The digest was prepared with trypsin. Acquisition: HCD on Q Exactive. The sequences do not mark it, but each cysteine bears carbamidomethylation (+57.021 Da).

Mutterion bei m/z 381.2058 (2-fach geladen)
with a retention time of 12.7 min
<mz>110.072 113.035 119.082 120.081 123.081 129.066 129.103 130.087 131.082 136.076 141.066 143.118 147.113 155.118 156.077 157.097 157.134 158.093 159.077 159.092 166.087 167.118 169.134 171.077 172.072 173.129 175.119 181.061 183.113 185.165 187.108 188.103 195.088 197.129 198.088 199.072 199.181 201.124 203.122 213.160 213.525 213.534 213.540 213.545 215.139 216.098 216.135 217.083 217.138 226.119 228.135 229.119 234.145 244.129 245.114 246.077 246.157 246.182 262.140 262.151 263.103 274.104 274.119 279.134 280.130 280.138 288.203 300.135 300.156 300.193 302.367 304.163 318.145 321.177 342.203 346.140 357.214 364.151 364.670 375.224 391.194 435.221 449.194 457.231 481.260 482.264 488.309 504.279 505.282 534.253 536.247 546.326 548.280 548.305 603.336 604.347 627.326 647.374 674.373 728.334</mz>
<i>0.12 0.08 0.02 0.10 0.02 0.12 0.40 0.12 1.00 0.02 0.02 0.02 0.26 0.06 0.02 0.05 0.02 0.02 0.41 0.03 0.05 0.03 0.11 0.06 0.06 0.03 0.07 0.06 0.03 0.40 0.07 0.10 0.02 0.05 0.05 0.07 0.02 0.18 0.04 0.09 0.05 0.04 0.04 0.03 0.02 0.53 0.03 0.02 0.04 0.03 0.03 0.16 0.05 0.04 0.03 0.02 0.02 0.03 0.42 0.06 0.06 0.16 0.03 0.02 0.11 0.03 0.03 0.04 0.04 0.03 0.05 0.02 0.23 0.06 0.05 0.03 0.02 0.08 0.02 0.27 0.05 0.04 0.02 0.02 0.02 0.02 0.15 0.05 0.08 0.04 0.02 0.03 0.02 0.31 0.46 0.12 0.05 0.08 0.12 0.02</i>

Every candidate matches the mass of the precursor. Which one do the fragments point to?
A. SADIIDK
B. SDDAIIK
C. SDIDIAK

A: SADIIDK. Matched ions (b and y): 8 for A, 2 for B and 2 for C.

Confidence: 98%
Assignments: {"a2": 131.082, "y5": 603.336, "y2": 262.140, "b2": 159.077, "y1-18": 129.103, "y3": 375.224, "y1": 147.113, "b3": 274.104, "y4": 488.309, "y6": 674.373, "y1-17": 130.087, "int. DII": 342.203, "y2-18": 244.129, "int. ADI": 300.156, "y2-17": 245.114, "y3-18": 357.214, "b2-18": 141.066, "int. DIID": 457.231, "b5-18": 482.264}